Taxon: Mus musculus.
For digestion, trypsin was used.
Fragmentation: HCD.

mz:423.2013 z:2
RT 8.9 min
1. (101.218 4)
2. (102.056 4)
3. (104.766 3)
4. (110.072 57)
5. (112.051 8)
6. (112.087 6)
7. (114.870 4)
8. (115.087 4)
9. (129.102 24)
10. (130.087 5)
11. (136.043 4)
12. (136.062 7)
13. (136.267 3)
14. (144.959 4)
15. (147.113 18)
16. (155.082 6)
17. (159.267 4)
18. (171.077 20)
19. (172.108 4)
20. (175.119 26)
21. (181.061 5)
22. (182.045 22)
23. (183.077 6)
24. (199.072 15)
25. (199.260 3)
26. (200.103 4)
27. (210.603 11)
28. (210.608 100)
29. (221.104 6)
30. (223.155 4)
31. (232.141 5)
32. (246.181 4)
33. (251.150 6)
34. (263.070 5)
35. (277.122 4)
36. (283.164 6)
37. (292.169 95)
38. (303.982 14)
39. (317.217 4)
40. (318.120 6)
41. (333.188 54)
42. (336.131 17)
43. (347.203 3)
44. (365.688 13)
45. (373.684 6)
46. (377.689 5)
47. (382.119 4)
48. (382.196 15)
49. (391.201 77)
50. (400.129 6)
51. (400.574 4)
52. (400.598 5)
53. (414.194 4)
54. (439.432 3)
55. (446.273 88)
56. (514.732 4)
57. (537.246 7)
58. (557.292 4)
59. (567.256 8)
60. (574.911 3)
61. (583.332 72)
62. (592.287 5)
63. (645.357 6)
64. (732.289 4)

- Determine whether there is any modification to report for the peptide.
  Yes. Modification list: oxidation on M2.

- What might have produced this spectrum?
  - DM[+15.9949]HLTGR (prob. 0.99)

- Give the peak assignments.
  y1 at 175.119, y2 at 232.141, y3 at 333.188, y4 at 446.273, y5 at 583.332, y5++ at 292.169, y6++ at 365.688, b2 at 263.070, b3 at 400.129, y5-H2O++ at 283.164, b2-CH4SO at 199.072, b3-CH4SO at 336.131, b3-H2O at 382.119, parent-CH4SO++ at 391.201, parent-H2O++ at 414.194, int HL-CO at 223.155, int HL at 251.150, H immonium at 110.072, R-NH3 immonium at 112.087

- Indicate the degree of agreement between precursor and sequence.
  Referenced to the computed m/z of 423.2003, the error is +2.3 ppm.

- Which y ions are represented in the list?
  y1, y2, y3, y4, y5 and y6.

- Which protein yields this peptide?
  Zinc finger RNA binding protein 2 (Zfr2, E9Q5M4), residues 416 to 422 (shared; other genes: 1).